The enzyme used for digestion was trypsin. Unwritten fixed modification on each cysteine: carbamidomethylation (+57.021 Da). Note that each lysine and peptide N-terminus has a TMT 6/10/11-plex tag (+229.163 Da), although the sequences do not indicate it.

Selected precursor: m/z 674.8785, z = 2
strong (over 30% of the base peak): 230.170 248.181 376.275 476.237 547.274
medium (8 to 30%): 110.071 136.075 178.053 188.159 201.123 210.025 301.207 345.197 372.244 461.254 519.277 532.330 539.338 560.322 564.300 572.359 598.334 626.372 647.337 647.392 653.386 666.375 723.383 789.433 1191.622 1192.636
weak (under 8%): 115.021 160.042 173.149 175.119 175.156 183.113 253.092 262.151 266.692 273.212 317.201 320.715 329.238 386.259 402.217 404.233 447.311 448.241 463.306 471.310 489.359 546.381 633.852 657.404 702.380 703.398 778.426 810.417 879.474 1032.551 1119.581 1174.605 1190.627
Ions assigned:
mz,ion
376.275,y1
539.338,y2
626.372,y3
789.433,y4
1032.551,y7
317.201,b1
404.233,b2
461.254,b3
560.322,b4
723.383,b5
810.417,b6
532.330,a4
136.075,imm(Y)
230.170,whole tag
Putative IDs:
  SSGVYSYK: near certain
PTMs: only the fixed ones | Precursor mass error: -1.2 ppm | Bonds covered: 7 of 7
Probably co-isolated: AAVTMPSSK/2 at m/z 675.40, with b2 372.244, y2 463.306, b3 471.310, b4 572.359, y4 647.392, b5 703.398, y5 778.426, y6 879.474